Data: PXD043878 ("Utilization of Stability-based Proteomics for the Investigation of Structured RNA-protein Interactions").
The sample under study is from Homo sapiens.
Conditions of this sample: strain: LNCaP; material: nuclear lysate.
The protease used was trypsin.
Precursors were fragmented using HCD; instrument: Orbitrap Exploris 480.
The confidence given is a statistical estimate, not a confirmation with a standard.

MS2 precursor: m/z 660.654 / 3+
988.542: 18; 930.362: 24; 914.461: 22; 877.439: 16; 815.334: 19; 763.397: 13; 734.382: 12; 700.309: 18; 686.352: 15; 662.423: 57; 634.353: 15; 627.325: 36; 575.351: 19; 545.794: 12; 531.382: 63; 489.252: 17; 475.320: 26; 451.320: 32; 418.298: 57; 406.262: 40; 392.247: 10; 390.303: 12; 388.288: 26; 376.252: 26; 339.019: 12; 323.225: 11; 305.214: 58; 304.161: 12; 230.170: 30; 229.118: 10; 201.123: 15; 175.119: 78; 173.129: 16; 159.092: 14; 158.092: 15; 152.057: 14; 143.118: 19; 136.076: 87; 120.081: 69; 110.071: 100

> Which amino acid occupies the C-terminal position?
The residue is arginine (R).

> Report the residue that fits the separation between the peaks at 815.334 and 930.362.
Between the peaks lies a gap of 115.028, matching aspartate (D), for which the residue mass is 115.027.

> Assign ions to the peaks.
136.076 (imm Y); 175.119 (y1); 531.382 (b2); 305.214 (cleaved tag); 662.423 (b3); 418.298 (b1); 930.362 (y8); 815.334 (y7); 700.309 (y6); 158.092 (y1-NH3); 390.303 (a1)

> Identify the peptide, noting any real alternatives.
(tmtpro)-LLMM(ox)AGIDDCYTSAR [0.99]

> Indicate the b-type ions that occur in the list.
b1, b2 and b3.

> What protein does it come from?
Small ribosomal subunit protein uS5 (RPS2, P15880), residues 213 to 227.

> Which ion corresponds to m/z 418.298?
m/z 418.298 is due to b1, that is, the first residue (L), charge 1+.

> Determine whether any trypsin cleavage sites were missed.
The peptide contains none.